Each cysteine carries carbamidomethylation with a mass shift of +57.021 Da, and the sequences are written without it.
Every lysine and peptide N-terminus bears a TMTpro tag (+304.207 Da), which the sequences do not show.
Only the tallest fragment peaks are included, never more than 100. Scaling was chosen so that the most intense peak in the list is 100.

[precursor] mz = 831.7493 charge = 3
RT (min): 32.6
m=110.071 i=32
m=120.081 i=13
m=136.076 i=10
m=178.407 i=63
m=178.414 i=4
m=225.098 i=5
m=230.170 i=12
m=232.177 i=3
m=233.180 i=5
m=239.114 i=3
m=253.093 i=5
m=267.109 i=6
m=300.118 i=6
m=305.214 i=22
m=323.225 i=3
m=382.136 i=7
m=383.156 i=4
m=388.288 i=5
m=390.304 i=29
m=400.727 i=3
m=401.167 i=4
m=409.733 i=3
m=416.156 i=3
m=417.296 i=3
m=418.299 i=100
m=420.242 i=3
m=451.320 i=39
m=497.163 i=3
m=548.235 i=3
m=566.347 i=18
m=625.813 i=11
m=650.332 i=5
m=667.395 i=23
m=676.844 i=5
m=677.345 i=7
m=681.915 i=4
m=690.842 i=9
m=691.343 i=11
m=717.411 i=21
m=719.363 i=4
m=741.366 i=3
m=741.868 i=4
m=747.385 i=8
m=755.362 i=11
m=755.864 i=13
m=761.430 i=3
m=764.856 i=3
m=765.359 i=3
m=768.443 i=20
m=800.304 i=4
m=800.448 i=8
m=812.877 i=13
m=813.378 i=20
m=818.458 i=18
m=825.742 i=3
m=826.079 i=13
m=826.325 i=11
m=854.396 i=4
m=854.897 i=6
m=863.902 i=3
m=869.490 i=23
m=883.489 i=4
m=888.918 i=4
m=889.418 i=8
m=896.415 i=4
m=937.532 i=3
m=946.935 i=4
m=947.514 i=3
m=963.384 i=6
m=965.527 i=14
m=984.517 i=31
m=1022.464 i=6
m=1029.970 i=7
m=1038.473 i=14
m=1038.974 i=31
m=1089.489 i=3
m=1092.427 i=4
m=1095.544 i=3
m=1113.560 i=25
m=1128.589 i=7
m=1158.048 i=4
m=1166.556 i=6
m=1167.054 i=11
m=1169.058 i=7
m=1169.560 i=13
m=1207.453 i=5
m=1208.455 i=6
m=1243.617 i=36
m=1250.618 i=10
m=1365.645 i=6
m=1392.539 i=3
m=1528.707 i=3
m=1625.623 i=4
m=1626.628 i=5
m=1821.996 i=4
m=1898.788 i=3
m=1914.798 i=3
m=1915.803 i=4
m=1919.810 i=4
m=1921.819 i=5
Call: IPSDTFYDHEDTTTDK [0.99]
Elemental formula: C97[13C]14H167N21[15N]4O39; Monoisotopic mass: 2492.2204 Da; Backbone bonds with an ion: 13 of 15; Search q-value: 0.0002; Protein's organism: Homo sapiens; Measured neutral mass: 2492.226 Da
What each peak is: 110.071 Imm-H; 120.081 Imm-F; 136.076 Imm-Y; 225.098 internal DH-CO; 239.114 internal HE-CO; 253.093 internal DH; 267.109 internal HE; 300.118 internal PSD; 305.214 whole tag; 382.136 internal DHE; 390.304 a1; 401.167 internal PSDT; 416.156 internal YDH; 418.299 b1; 451.320 y1; 497.163 internal DHED; 548.235 internal PSDTF; 566.347 y2; 625.813 y8²⁺; 667.395 y3; 690.842 b9²⁺; 691.343 b9²⁺+i; 717.411 b4; 755.362 b10²⁺; 755.864 b10²⁺+i; 764.856 y10²⁺; 765.359 y10²⁺+i; 768.443 y4; 800.448 b5-H2O; 812.877 b11²⁺; 813.378 b11²⁺+i; 818.458 b5; 825.742 precursor-H2O³⁺; 826.079 precursor-NH3³⁺; 854.396 b12-H2O²⁺; 854.897 b12-H2O²⁺+i; 869.490 y5; 888.918 y12²⁺; 937.532 a6; 947.514 b6-H2O; 965.527 b6; 984.517 y6; 1038.473 y15²⁺; 1038.974 y15²⁺+i; 1095.544 y7-H2O; 1113.560 y7; 1128.589 b7; 1243.617 b8; 1250.618 y8; 1365.645 y9; 1528.707 y10

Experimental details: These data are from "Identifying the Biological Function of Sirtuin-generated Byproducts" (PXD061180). This one is from Homo sapiens. Sample conditions: strain: HCT116; material: cell lysate; extract: soluble fraction after 48-58 °C heat gradient; multiplexed treatments: water control, O-acetyl-ADP-ribose, ADP-ribose, nicotinamide, NAD, AMP (1 mM each). The digest was prepared with trypsin. Spectra were recorded on Orbitrap Fusion Lumos using HCD fragmentation.